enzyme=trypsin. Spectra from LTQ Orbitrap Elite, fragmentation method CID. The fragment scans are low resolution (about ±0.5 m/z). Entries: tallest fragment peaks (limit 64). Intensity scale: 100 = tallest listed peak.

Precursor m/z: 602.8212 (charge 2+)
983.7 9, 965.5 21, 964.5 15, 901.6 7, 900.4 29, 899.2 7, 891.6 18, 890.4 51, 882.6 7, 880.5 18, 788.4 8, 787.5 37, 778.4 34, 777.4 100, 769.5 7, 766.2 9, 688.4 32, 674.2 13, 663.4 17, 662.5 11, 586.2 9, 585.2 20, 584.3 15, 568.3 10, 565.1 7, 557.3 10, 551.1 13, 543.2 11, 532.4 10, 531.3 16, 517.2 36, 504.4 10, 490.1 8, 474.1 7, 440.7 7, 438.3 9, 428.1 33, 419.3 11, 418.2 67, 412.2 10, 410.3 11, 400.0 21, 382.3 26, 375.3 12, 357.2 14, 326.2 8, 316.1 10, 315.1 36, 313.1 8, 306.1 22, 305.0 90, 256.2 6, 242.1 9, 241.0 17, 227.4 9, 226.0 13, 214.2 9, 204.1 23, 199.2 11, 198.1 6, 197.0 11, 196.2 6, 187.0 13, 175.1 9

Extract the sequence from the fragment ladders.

The neutral mass calculated from the precursor m/z 602.8212 and charge 2+ is 1203.628 Da.

y series, read from the C-terminus, starting from water plus a proton (19.018):
y2 204.1: +185.1 = possibly A + N, or G + K/Q (order not shown)
y3 305.0: +100.9 = T
y4 418.2: +113.2 = L/I
y5 531.3: +113.1 = L/I
y6 662.5: +131.2 = M
y7 777.4: +114.9 = D
y8 890.4: +113.0 = L/I
MH+ exceeds the last y ion by 314.2, corresponding to possibly K/Q + W (order not shown)

b-ion ladder, read starting at the N-terminus, from a single proton (1.007):
b? 187.0: +186.0 = possibly W, or A + D, or E + G, or S + V (order not shown)
b? 315.1: +128.1 = K/Q
b? 428.1: +113.0 = L/I
b? 543.2: +115.1 = D
b? 674.2: +131.0 = M
b? 787.5: +113.3 = L/I
b? 900.4: +112.9 = L/I
Remainder from the last b ion to MH+ minus water: 286.2 = a stretch that the mass alone does not identify

That gives [186.0 Da](K/Q)LDMLLT[185.1 Da]; these steps do not settle the rest. Mass does not tell L from I, so L stands for either.

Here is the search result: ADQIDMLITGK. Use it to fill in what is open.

AD weighs 186.064, for the gap of 186.0.
GK weighs 185.116, for the gap of 185.1.
The whole peptide comes to 1203.617 Da, against 1203.628 measured.

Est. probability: 0.99
Ion assignments:
- 204.1: y2
- 305.0: y3
- 418.2: y4
- 531.3: y5
- 662.5: y6
- 777.4: y7
- 890.4: y8
- 187.0: b2
- 315.1: b3
- 428.1: b4
- 543.2: b5
- 674.2: b6
- 787.5: b7
- 900.4: b8
- 419.3: y4 iso1
- 778.4: y7 iso1
- 788.4: b7 iso1
- 891.6: y8 iso1